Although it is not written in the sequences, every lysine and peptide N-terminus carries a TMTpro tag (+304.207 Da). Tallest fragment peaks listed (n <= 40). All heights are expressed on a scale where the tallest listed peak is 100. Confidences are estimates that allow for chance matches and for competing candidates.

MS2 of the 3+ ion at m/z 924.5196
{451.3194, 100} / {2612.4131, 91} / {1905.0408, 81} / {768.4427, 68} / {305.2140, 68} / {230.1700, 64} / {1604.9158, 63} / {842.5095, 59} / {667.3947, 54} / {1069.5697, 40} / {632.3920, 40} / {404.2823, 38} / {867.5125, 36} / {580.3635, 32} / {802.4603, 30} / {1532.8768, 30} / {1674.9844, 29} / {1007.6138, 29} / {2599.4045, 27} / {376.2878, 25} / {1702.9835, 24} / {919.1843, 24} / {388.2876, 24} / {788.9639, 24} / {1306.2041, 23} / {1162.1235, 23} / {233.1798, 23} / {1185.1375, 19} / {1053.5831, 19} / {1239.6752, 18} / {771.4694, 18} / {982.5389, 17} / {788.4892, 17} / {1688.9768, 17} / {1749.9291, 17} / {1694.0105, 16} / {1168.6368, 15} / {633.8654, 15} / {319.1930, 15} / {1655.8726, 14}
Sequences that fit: {"VLDRPGPPEGPLAVSDVTSEK": "almost certain, 99%"}
Calculated monoisotopic mass: 2770.5362 Da | Matched intensity: 56% | Cleavages seen: 12 of 20 | From protein: Titin (Ttn, A2ASS6) | Location: 23340-23360 | Organism: Mus musculus | Neutral mass: 2770.537 Da | Stretches of unproven order: L2-D3, P5-L12
Labelled peaks: 451.3194 -> y1, 580.3635 -> y2, 667.3947 -> y3, 768.4427 -> y4, 867.5125 -> y5, 982.5389 -> y6, 1069.5697 -> y7, 1168.6368 -> y8, 1239.6752 -> y9, 404.2823 -> b1, 632.3920 -> b3, 788.4892 -> b4, 1532.8768 -> b12, 802.4603 -> b13++, 1702.9835 -> b14, 1905.0408 -> b16, 771.4694 -> b4-NH3, 376.2878 -> a1, 1674.9844 -> a14, 305.2140 -> cleaved tag

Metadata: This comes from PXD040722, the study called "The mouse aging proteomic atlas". Sample species: Mus musculus. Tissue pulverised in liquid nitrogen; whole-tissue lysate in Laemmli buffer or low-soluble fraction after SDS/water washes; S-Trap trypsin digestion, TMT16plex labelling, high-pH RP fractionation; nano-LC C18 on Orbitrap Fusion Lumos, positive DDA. Experimental condition: strain: C57BL/6J; genotype: wild type; mixed in run: ages 6, 15, 24 and 30 months. The peptides result from digestion with trypsin. The experiment used Orbitrap Fusion Lumos as its mass spectrometer.